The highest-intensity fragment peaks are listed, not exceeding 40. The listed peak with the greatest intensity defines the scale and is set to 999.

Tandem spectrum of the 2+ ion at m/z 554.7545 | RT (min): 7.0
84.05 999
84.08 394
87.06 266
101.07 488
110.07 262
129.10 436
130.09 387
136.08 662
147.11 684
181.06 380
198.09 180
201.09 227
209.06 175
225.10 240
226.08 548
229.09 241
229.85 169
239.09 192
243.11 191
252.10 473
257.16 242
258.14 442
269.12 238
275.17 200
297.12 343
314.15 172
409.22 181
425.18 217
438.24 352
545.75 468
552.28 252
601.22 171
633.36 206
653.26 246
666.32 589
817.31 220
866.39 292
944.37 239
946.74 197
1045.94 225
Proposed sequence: QNAENNYQK 99%
Modifications: none; Cleavages seen: 7 of 8; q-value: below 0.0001
Peak labels: 84.05 [E-H2O immonium] | 84.08 [K-NH3 immonium] | 87.06 [N immonium] | 101.07 [a1] | 129.10 [y1-H2O] | 130.09 [y1-NH3] | 136.08 [Y immonium] | 147.11 [y1] | 201.09 [int AE] | 225.10 [b2-H2O] | 226.08 [b2-NH3] | 229.09 [int NN] | 243.11 [b2] | 257.16 [y2-H2O] | 258.14 [y2-NH3] | 275.17 [y2] | 297.12 [b3-NH3] | 314.15 [b3] | 425.18 [b4-H2O] | 438.24 [y3] | 545.75 [prec-H2O²⁺] | 552.28 [y4] | 653.26 [b6-H2O] | 666.32 [y5] | 817.31 [b7-NH3] | 866.39 [y7]

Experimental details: The digestion used trypsin. Fragmentation type: HCD.